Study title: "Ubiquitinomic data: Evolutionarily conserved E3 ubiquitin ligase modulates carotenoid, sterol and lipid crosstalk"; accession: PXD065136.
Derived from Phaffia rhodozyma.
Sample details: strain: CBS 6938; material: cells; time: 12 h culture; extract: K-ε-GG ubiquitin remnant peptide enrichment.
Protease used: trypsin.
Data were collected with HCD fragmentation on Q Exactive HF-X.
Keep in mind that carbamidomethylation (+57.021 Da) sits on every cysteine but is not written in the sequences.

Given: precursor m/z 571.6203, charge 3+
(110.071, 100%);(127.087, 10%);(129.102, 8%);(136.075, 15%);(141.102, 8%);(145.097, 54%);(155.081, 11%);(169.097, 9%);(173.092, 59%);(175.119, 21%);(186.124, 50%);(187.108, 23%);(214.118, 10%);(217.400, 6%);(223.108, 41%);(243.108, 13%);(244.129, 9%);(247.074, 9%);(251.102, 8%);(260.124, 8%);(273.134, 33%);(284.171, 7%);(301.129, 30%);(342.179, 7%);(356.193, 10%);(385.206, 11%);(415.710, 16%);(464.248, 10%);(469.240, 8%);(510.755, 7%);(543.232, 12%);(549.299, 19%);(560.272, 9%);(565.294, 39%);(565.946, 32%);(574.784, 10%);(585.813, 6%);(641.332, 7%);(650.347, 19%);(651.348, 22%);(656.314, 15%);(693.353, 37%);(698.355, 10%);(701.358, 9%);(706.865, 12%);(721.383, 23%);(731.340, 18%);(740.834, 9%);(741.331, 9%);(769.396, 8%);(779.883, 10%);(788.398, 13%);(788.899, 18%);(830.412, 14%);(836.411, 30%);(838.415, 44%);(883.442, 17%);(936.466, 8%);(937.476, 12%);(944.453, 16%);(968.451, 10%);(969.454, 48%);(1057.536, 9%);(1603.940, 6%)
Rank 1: HYNQLLNHQTSTTR
How sure: 0.99
Modified residues: none
Elemental formula: C72H113N25O24
Monoisotopic mass: 1711.8390 Da
Protein's organism: Phaffia rhodozyma
Order not shown by the fragments: N3-Q4, S11-T13
Ions assigned:
mz,ion
110.071,immonium H
136.075,immonium Y
175.119,y1
243.108,int. NQ
273.134,a2
301.129,b2
356.193,int. NQL
385.206,b6^2+
415.710,y7^2+
464.248,y4
510.755,b8^2+
543.232,b4
565.294,y5
565.946,prec-NH3^3+
574.784,b9^2+
585.813,y10^2+
641.332,y11-NH3^2+
656.314,b5
693.353,y6
698.355,y12-NH3^2+
706.865,y12^2+
769.396,b6
779.883,y13-NH3^2+
788.398,y13^2+
788.899,y13^2+ iso1
830.412,y7
883.442,b7
944.453,y8
1057.536,y9
Probable second peptide in the scan: TAMDATSTSVR (2+, m/z 570.27): b2 173.092, y5 549.299, y6 650.347, y7 721.383, y8 836.411